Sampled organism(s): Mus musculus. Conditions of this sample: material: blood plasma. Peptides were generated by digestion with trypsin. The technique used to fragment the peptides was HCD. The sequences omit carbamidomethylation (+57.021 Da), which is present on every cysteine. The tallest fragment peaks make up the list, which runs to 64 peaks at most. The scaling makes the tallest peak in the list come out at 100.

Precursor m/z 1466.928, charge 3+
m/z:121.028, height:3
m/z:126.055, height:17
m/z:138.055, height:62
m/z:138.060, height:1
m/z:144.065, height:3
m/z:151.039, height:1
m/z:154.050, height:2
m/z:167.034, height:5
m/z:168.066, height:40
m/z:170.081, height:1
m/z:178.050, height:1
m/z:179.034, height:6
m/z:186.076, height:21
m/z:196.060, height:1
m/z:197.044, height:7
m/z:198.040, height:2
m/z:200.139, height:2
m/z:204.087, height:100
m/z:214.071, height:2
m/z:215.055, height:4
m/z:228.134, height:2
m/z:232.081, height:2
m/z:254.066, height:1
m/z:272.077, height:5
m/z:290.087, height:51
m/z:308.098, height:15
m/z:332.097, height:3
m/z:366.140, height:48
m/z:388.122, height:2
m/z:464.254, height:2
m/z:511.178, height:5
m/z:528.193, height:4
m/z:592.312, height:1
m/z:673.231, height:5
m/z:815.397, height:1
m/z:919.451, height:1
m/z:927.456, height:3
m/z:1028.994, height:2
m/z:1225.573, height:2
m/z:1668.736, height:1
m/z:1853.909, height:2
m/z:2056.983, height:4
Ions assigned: [(138.06, "HexNAc fragment"), (144.07, "HexNAc fragment"), (168.07, "HexNAc-2H2O"), (186.08, "HexNAc-H2O"), (200.14, "a2"), (204.09, "HexNAc"), (228.13, "b2"), (290.09, "NeuGc-H2O"), (308.10, "NeuGc"), (366.14, "HexHexNAc"), (464.25, "y4"), (528.19, "Hex2HexNAc"), (592.31, "y5"), (815.40, "b7-NH3"), (919.45, "b8"), (927.46, "Y0²⁺"), (1028.99, "Y1²⁺"), (1853.91, "Y0"), (2056.98, "Y1")]
Best candidate: NLINDYVSN[Glycan:HexNAc4Hex5NeuGc3]QTQGM[Oxidation]IK isolated at M+1
Estimated confidence: probable
Not ruled out: none
Matched intensity: 82%
Bonds covered: 4 of 15
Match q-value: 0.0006
Precursor neutral mass: 4397.762 Da (M+1 peak)